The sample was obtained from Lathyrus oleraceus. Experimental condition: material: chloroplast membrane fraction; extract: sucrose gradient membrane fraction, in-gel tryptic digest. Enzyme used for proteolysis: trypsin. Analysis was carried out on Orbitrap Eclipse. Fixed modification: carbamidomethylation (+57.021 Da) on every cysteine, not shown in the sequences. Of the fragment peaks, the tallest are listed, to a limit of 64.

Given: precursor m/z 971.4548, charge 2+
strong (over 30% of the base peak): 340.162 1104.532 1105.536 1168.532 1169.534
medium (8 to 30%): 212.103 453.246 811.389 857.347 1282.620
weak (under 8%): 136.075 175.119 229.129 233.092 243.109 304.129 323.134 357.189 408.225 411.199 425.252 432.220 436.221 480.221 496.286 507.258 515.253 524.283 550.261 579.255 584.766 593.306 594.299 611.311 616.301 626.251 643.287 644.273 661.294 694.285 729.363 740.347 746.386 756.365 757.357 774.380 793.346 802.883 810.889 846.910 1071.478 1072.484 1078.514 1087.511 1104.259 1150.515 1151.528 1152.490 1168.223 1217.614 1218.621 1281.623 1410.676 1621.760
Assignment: YSAPNQIPTIYDM[Oxidation]QER
How sure: confident
Modifications: oxidation on M13
Elemental formula: C84H128N22O29S
Calculated mass: 1940.8938 Da
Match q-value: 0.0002
What each peak is: {"136.075": "imm Y", "175.119": "y1", "233.092": "b2-H2O", "304.129": "b3-H2O", "340.162": "internal-PNQ", "411.199": "internal-APNQ", "432.220": "y3", "453.246": "internal-PNQI", "579.255": "y4", "584.766": "y9^2", "643.287": "b6-H2O", "644.273": "b6-NH3", "661.294": "b6", "694.285": "y5", "746.386": "a7", "756.365": "b7-H2O", "757.357": "b7-NH3", "774.380": "b7", "793.346": "y6-CH4SO", "810.889": "y13^2", "857.347": "y6", "1071.478": "y8", "1104.532": "y9-CH4SO", "1105.536": "y9-CH4SO+i", "1150.515": "y9-H2O", "1168.532": "y9", "1169.534": "y9+i", "1217.614": "y10-CH4SO", "1218.621": "y10-CH4SO+i", "1281.623": "y10"}